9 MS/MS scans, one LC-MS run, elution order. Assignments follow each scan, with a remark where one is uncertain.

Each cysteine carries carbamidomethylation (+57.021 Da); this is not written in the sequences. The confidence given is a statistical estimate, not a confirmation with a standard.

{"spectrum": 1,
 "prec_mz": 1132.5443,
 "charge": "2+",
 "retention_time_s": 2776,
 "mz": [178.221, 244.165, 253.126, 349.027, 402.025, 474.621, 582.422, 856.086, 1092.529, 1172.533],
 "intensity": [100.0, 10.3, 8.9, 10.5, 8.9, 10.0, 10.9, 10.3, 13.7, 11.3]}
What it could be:
- IK(+114.04)QHLENDPGSNEDTDIPK (prob. 60%)
Observed mass: 2263.074 Da
Peak labels: y2 244.17 | b8 1092.53 | y11 1172.53

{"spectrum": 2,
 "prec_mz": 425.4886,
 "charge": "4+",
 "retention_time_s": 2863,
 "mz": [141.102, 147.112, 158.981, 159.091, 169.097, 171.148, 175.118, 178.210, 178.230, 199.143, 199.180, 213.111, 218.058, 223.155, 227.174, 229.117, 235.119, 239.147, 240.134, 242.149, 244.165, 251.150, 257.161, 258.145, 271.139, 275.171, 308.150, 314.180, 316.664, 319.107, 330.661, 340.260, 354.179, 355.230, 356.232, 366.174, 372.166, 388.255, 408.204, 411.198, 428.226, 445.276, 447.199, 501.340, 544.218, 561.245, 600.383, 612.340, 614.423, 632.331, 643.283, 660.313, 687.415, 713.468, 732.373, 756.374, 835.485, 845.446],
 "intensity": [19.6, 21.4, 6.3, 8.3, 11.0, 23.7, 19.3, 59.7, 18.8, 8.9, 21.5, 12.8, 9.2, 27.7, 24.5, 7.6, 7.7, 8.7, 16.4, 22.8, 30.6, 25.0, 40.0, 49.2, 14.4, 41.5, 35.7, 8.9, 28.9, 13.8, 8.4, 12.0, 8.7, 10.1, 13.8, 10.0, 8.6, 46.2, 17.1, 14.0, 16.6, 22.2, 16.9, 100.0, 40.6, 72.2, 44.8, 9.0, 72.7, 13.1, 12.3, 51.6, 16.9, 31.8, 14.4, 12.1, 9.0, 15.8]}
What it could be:
- KGQNLAK(+114.04)ITQQMPK (prob. 90%)
Chemical formula: C72H127N23O22S | Backbone bonds with an ion: 7 of 13 | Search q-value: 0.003 | Source protein: Vigilin (HDLBP, Q00341) | Species: Homo sapiens | Observed mass: 1697.925 Da
Peak labels: y1 147.11 | b2-NH3 169.10 | y2 244.17 | b3 314.18 | b4-NH3 411.20 | b4 428.23 | b6 612.34 | y6 732.37 | y7 845.45

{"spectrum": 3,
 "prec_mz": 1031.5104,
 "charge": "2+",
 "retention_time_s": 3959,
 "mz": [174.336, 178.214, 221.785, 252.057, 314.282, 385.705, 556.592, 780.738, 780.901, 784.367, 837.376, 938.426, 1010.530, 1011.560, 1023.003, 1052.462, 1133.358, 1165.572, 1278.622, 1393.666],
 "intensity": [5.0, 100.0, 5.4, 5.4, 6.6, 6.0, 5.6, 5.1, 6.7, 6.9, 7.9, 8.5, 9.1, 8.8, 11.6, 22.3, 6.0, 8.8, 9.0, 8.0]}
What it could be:
- TPLDK(+114.04)DLINTGICESSGK (prob. 90%)
Chemical formula: C85H144N24O33S | Backbone bonds with an ion: 6 of 17 | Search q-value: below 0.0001 | Source protein: E3 ubiquitin-protein ligase HERC2 (HERC2, O95714) | Species: Homo sapiens | Observed mass: 2061.006 Da
Peak labels: y8 837.38 | y9 938.43 | precursor-NH3(2+) 1023.00 | y10 1052.46 | y11 1165.57 | y12 1278.62 | y13 1393.67

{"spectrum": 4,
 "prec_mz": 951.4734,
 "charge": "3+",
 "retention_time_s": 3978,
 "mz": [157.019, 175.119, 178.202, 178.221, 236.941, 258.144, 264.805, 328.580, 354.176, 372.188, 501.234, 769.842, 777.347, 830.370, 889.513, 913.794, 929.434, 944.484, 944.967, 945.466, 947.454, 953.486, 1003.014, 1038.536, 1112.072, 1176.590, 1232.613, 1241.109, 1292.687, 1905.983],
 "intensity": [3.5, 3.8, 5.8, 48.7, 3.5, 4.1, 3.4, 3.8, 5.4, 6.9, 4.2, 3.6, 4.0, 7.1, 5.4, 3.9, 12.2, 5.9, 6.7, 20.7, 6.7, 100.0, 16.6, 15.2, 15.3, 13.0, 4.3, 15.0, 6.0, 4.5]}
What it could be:
- EK(+114.04)EEFAVPENSSVQQFKEEISKR (prob. 90%)
Chemical formula: C123H194N34O44 | Backbone bonds with an ion: 9 of 22 | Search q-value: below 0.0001 | Source protein: Ubiquilin-1 (UBQLN1, Q9UMX0) | Species: Homo sapiens | Observed mass: 2851.398 Da
Peak labels: y1 175.12 | internal KE 258.14 | b2-H2O 354.18 | b2 372.19 | b3 501.23 | b5 777.35 | b6-H2O 830.37 | y7 889.51 | b7-H2O 929.43 | y16-H2O(2+) 944.48 | y16-NH3(2+) 944.97 | precursor-H2O(3+) 945.47 | b7 947.45 | y16(2+) 953.49 | y17(2+) 1003.01 | y18(2+) 1038.54 | y19(2+) 1112.07 | y20(2+) 1176.59 | y21-NH3(2+) 1232.61 | y21(2+) 1241.11 | y10 1292.69 | y16 1905.98

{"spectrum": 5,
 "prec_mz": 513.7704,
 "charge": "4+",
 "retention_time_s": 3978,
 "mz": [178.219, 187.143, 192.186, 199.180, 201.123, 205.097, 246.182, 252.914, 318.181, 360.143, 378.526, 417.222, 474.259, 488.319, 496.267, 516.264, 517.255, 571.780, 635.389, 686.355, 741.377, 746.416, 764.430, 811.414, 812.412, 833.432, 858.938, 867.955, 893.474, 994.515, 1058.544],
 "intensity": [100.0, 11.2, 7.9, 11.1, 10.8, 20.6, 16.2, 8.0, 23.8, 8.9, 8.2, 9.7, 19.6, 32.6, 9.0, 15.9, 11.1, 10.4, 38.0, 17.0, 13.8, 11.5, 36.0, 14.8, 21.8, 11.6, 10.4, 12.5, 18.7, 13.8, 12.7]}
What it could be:
- FGIIMRDPQTEEFK(+114.04)VK (prob. 99%)
Chemical formula: C92H146N24O27S | Backbone bonds with an ion: 10 of 15 | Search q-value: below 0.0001 | Source protein: 17S U2 SnRNP complex component HTATSF1 (HTATSF1, O43719) | Species: Homo sapiens | Observed mass: 2051.052 Da
Peak labels: b2 205.10 | y2 246.18 | b3 318.18 | internal TEE 360.14 | b7(2+) 417.22 | y3 488.32 | internal IMRD 516.26 | b10-NH3(2+) 571.78 | y4 635.39 | y5-H2O 746.42 | y5 764.43 | y12(2+) 811.41 | b7 833.43 | y13-H2O(2+) 858.94 | y13(2+) 867.96 | y6 893.47 | y7 994.52 | b9 1058.54

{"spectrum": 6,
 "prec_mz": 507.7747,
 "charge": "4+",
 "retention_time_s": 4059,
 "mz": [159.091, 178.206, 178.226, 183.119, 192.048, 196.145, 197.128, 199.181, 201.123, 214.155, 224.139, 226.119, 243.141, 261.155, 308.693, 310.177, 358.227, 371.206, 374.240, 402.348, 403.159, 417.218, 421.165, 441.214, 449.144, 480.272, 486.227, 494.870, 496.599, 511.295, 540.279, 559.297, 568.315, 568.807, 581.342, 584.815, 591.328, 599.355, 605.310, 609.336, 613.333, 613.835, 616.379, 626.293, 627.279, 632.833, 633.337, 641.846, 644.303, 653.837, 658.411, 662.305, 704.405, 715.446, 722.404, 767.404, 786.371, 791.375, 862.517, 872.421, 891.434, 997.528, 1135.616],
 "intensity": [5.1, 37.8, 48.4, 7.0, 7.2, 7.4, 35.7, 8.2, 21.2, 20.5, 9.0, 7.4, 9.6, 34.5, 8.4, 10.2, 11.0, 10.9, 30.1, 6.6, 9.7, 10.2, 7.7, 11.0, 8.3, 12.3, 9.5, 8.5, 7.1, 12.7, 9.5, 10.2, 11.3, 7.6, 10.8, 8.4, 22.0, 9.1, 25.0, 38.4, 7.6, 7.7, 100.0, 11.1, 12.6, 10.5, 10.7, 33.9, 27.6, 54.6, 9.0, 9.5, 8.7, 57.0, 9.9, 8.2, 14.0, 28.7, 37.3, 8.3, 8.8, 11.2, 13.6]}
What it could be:
- IHSITGLPPAMQK(+114.04)VMYK (prob. 75%)
- IHSITGLPPAMQKVMYK(+114.04) (prob. 15%)
Too few site-determining ions to place the modification firmly.
Source protein: Ubiquitin domain-containing protein UBFD1 (UBFD1, O14562) | Species: Homo sapiens | Observed mass: 2027.070 Da
Peak labels for the leading candidate: y2 310.18 | y3 441.21 | a6 581.34 | b6-H2O 591.33 | y9(2+) 605.31 | b6 609.34 | y10(2+) 653.84 | b7-H2O 704.41

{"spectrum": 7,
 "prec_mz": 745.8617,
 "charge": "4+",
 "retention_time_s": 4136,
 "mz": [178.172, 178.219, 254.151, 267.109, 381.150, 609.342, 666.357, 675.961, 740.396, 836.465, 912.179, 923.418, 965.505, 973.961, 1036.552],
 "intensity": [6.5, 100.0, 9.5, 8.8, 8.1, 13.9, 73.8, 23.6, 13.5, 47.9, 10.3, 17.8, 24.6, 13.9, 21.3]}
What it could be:
- EHNFTRPNEK(+114.04)GEYEVAEGIGSTVFR (prob. 90%)
Chemical formula: C129H194N38O44 | Backbone bonds with an ion: 8 of 24 | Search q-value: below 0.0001 | Source protein: BTB/POZ domain-containing protein 10 (BTBD10, Q9BSF8) | Species: Homo sapiens | Observed mass: 2979.418 Da
Peak labels: b2 267.11 | b3 381.15 | y5 609.34 | y6 666.36 | y8 836.47 | b14(2+) 923.42 | y9 965.51 | y10 1036.55

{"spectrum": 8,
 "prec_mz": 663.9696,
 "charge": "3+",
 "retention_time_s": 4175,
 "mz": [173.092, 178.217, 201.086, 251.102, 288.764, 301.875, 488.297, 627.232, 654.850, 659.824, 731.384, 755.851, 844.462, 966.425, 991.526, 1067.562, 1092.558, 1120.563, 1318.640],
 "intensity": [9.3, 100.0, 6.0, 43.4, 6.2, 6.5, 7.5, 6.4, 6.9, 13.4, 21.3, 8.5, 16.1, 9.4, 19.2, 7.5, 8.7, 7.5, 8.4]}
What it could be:
- DYSNFDQEFLNEK(+114.04)AR (prob. 90%)
Chemical formula: C86H124N24O31 | Backbone bonds with an ion: 6 of 14 | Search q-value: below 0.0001 | Source protein: Protein kinase C delta type (PRKCD, Q05655) | Species: Homo sapiens | Observed mass: 1988.887 Da
Peak labels: a2 251.10 | y3 488.30 | b5 627.23 | y5 731.38 | y6 844.46 | y7 991.53 | y8 1120.56

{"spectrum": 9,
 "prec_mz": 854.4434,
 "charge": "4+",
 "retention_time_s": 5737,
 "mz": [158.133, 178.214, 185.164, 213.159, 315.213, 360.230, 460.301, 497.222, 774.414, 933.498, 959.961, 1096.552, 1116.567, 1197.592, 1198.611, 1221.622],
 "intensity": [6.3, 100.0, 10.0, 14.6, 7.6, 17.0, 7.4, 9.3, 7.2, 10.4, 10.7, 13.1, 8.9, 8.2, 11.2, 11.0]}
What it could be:
- IVFVPGCSIPLTIVK(+114.04)SDGGYTYDTSDLAAIK (prob. 90%)
Chemical formula: C154H244N36O49S | Backbone bonds with an ion: 8 of 30 | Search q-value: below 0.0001 | Source protein: Arginine--tRNA ligase, cytoplasmic (RARS1, P54136) | Species: Homo sapiens | Observed mass: 3413.744 Da
Peak labels: a2 185.16 | b2 213.16 | b3 360.23 | y9 933.50 | y17(2+) 959.96 | y10 1096.55 | y20(2+) 1116.57 | y11 1197.59 | y22(2+) 1221.62

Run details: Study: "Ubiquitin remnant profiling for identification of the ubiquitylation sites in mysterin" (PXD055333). The sample material stems from Homo sapiens. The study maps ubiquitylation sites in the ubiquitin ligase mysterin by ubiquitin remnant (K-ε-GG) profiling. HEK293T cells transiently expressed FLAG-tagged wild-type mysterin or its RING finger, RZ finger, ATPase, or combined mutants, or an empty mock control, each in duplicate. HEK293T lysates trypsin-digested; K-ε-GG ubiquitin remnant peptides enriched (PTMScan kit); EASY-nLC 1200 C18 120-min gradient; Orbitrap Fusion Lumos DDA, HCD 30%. Experimental condition: strain: HEK293T; material: cells; genotype: mysterin wild type overexpression; extract: K-ε-GG ubiquitin remnant peptide enrichment. The digesting enzyme was trypsin. How were the spectra acquired? On Orbitrap Fusion Lumos, using HCD.